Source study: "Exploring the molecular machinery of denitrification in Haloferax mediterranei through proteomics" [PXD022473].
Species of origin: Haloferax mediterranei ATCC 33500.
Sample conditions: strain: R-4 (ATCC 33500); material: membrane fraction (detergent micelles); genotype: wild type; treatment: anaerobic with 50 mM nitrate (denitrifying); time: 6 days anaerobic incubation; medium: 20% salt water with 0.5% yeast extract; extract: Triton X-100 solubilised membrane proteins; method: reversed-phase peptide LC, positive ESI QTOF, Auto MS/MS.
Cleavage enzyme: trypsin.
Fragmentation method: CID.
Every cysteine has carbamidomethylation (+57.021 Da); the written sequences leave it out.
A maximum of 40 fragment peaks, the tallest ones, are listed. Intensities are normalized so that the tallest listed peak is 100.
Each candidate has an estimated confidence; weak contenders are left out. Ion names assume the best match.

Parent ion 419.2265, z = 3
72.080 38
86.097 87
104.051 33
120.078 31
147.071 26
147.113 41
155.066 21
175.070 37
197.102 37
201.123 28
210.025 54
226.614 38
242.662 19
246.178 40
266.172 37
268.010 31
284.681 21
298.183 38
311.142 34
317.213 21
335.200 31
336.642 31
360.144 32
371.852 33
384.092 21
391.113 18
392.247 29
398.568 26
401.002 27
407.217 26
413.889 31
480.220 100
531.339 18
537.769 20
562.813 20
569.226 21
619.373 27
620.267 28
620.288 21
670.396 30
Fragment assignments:
147.11	y1+ +K
246.18	y2+ +V
317.21	y3+ +A
480.22	b4+
201.12	y4-NH3++
620.29	b6-H2O+
72.08	V immonium
86.10	L/I immonium
Interpretation: NHEVASSLTAVK, 90%
Molecular formula: C53H90N16O19
Theoretical neutral mass: 1254.6568 Da
Share of listed intensity explained: 29%
Bond coverage: 4 of 11
Residues whose order the peaks leave open: N1-V4, A5-T9